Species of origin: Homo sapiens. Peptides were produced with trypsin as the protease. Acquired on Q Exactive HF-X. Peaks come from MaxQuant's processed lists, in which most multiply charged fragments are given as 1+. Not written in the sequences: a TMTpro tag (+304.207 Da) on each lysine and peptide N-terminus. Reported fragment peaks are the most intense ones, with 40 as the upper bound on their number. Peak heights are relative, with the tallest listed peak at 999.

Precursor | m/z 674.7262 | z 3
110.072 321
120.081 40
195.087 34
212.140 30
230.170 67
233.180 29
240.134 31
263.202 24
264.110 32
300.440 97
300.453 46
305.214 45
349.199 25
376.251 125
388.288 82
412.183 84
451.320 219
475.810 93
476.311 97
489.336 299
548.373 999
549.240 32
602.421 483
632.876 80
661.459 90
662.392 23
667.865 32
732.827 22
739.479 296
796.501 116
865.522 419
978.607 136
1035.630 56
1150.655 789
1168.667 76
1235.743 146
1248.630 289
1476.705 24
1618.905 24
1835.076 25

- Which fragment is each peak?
  H immonium (110.072), HG internal (195.087), whole tag (305.214), b(1) (376.251), y(1) (451.320), b(2) (489.336), y(2) (548.373), b(3) (602.421), y(3) (661.459), b(4) (739.479), b(5) (796.501), b(6)-H3PO4 (865.522), b(7)-H3PO4 (978.607), b(8)-H3PO4 (1035.630), b(9)-H3PO4 (1150.655), b(9) (1248.630)

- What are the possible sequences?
  ALIHGS[Phospho]IGDILPK
Probability: 0.99

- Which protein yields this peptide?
  E3 ubiquitin-protein ligase TRIM37 (TRIM37, O94972), residues 812 to 824.

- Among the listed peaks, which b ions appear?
  b1, b2, b3, b4, b5 and b9.

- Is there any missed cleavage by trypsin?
  Count: 0.